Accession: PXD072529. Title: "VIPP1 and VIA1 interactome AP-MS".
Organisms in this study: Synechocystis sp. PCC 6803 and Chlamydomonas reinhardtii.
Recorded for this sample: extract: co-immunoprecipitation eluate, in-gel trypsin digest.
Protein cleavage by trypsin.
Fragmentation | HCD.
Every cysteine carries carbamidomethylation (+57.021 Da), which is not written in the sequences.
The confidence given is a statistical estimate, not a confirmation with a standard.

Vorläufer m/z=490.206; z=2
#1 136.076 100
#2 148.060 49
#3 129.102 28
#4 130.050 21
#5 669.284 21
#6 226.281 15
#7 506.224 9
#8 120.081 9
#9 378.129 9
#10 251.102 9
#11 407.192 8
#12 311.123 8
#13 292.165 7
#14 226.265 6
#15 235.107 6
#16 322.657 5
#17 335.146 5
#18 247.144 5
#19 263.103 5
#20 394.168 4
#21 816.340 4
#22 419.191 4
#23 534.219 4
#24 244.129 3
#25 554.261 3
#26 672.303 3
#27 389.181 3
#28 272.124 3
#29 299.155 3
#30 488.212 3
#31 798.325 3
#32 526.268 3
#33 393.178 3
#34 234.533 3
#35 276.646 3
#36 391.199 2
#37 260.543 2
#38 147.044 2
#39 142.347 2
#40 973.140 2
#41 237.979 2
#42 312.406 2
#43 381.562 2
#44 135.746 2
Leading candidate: YKDFDYE
Confidence in the match: almost certain, 99%
PTMs: none | Elemental formula: C46H58N8O16 | Calculated monoisotopic mass: 978.3971 Da | Explained intensity: 71% | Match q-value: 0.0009 | Source protein: Uncharacterized protein (CHLRE_08g358548v5, A0A2K3DG75) | Protein positions: 82-88 | Measured neutral mass: 978.397 Da
Peak identities: 136.08 is imm Y, 148.06 is y(1), 130.05 is y(1)-H2O, 669.28 is b(5), 506.22 is internal KDFD, 120.08 is imm F, 378.13 is internal DFD, 407.19 is b(3), 311.12 is y(2), 292.17 is b(2), 235.11 is internal DF-CO, 335.15 is b(5)^2, 263.10 is internal DF, 816.34 is y(6), 244.13 is internal KD, 554.26 is b(4), 389.18 is b(3)-H2O, 798.33 is y(6)-H2O, 526.27 is a(4), 391.20 is internal KDF